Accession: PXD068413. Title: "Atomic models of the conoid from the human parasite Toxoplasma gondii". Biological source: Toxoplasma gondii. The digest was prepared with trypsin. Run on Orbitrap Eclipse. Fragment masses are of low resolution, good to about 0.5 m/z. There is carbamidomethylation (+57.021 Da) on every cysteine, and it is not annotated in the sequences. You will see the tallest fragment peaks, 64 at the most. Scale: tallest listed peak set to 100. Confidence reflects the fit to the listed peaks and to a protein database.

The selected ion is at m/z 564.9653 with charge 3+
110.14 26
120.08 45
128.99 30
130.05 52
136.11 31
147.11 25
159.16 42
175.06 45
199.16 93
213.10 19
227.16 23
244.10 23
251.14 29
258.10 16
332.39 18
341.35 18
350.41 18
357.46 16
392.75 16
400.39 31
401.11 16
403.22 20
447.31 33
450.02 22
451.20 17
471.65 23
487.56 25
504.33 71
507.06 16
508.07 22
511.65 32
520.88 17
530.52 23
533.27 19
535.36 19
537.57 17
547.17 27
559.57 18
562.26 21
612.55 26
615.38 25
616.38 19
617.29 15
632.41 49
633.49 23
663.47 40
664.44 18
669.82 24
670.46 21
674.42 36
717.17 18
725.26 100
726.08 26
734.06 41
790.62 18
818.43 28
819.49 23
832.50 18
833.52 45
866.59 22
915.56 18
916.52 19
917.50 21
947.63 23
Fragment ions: y1 +K at 147.11; y4 +TAK at 447.31; y5 +D at 562.26; y6 +T at 663.47; y6++ at 332.39; y8 +GL at 833.52; y9 +N at 947.63; y11++ +FE at 612.55; y12++ +D at 669.82; y13++ +Q at 734.06; y14++ +L at 790.62; b2 +LL at 227.16; b8 at 917.50; b12++ at 674.42; a2 at 199.16; imm F at 120.08; y6 isotope at 664.44
Proposed peptide: LLQDFENGLTDTAKK, probability 0.99
Modifications: none; Chemical formula: C74H121N19O26; Precursor mass error: +0.6 ppm; Bonds covered: 12 of 14; Organism: Toxoplasma gondii; Stretches of unproven order: F5-E6, A13-K14